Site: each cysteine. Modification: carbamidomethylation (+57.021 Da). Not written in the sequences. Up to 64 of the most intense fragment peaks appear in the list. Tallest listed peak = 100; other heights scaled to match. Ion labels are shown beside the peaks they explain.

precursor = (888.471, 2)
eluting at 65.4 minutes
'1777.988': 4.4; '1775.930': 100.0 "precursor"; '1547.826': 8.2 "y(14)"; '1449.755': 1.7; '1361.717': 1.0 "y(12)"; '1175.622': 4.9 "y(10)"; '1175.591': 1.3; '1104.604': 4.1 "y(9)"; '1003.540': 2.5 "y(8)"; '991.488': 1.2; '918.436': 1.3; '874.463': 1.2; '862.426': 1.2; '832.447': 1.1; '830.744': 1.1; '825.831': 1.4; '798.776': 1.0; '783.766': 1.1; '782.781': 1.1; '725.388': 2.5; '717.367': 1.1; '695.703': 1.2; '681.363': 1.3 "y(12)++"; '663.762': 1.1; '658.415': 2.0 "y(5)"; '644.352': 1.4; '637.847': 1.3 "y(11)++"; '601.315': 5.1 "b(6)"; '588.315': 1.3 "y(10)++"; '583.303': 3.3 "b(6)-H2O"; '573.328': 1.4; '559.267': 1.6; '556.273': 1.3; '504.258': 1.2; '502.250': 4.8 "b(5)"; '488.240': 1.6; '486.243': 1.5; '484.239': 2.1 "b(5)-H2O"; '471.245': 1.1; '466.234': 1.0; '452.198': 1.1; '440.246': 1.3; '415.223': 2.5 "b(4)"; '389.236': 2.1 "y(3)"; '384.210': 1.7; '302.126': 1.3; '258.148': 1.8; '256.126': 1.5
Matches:
1. LDVSSVATDTERLELK - 99%
Modifications: none
Share of listed intensity explained: 76%
Bonds covered: 8 of 15
Source protein: Lipopolysaccharide-responsive and beige-like anchor protein (LRBA, A0A3Q1MGD3)
Observed mass: 1774.927 Da
Order taken from the database: L1-D2, V3-S4, D9-E11, R12-L13, E14-K16

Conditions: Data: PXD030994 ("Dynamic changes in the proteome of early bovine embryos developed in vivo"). The origin of the sample is Bos taurus. The study follows proteome changes across preimplantation development of bovine embryos produced in vivo in superovulated, inseminated donor cows. Pools of embryos at successive stages (8-12 cell, morula, compact morula, blastocyst in these runs) were compared by label-free spectral counting, with pairwise comparisons between consecutive stages. Enzyme: trypsin. Note that the instrument was timsTOF Pro.